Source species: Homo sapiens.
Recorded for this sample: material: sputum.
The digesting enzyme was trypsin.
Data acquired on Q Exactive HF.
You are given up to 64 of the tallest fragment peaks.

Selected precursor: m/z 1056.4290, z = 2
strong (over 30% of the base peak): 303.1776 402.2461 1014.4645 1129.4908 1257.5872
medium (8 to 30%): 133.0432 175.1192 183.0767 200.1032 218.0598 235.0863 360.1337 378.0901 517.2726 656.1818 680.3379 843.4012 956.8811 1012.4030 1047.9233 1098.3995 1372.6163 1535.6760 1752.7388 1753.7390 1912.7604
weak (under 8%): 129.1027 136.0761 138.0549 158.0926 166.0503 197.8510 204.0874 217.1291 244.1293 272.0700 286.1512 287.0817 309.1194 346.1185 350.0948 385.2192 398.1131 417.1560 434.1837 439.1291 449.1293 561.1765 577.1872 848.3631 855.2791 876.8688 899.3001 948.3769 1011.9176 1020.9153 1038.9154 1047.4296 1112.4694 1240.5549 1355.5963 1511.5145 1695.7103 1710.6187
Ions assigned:
175.12	y1 +R
303.18	y3 +GA
402.25	y4 +V
517.27	y5 +D
680.34	y6 +Y
843.40	y7 +Y
1014.46	y9 +GN
1129.49	y10 +D
1257.59	y11 +K
1372.62	y12 +D
1535.68	y13 +Y
1695.71	y14 +C(cam)
848.36	y14 2+
1752.74	y15 +G
876.87	y15 2+
1912.76	y16 +C(cam)
956.88	y16 2+
1020.92	y17 2+ +Q
200.10	b2 +AQ
360.13	b3 +C(cam)
417.16	b4 +G
577.19	b5 +C(cam)
855.28	b7 +YD
1098.40	b9 +KD
1710.62	b14
158.09	y1-NH3
286.15	y3-NH3
385.22	y4-NH3
1112.47	y10-NH3
1240.55	y11-NH3
1355.60	y12-NH3
948.38	y16-NH3 2+
1011.92	y17-H2O 2+
1012.40	y17-NH3 2+
183.08	b2-NH3
1047.43	precursor-H2O 2+
1047.92	precursor-NH3 2+
218.06	int C(cam)G
244.13	int DK
346.12	int QC(cam)G
378.09	int C(cam)GC(cam)
439.13	int C(cam)YD
133.04	imm. C(cam)
136.08	imm. Y
1753.74	y15 M+1
Candidates, best first:
1) AQC(cam)GC(cam)YDKDGNYYDVGAR (prob. 99%)
PTMs: carbamidomethylation on C3 and carbamidomethylation on C5
Elemental formula: C87H126N26O32S2
Explained intensity: 90%
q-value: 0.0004